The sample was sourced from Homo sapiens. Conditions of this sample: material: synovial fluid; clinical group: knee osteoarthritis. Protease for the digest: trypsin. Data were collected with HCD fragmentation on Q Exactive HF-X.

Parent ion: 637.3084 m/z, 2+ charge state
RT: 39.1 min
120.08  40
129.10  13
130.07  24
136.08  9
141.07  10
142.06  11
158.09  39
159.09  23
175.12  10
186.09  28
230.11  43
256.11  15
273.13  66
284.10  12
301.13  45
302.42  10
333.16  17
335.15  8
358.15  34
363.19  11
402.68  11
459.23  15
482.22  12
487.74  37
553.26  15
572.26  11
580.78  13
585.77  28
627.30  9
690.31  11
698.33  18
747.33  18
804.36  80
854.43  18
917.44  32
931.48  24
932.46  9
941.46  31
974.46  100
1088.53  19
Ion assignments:
- y3, 363.19
- y5, 627.30
- y6, 698.33
- y8, 854.43
- y9, 941.46
- y10, 1088.53
- b2, 186.09
- b3, 333.16
- y1-H2O, 129.10
- a2, 158.09
- F immonium, 120.08
- Y immonium, 136.08
Leading candidate: NAFSGVATYTDK
Confidence in the match: 99%
Calculated monoisotopic mass: 1272.5986 Da; Explained intensity: 26%; Cleavages seen: 6 of 11; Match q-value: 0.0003; Protein: Cartilage acidic protein 1 (CRTAC1, Q9NQ79); Residues: 137-148; Taxon: Homo sapiens; Observed mass: 1272.602 Da; Cleavage: one end was not made by the enzyme; Residues the ladder does not order: N1-A2, G5-V6, T8-Y9, T10-K12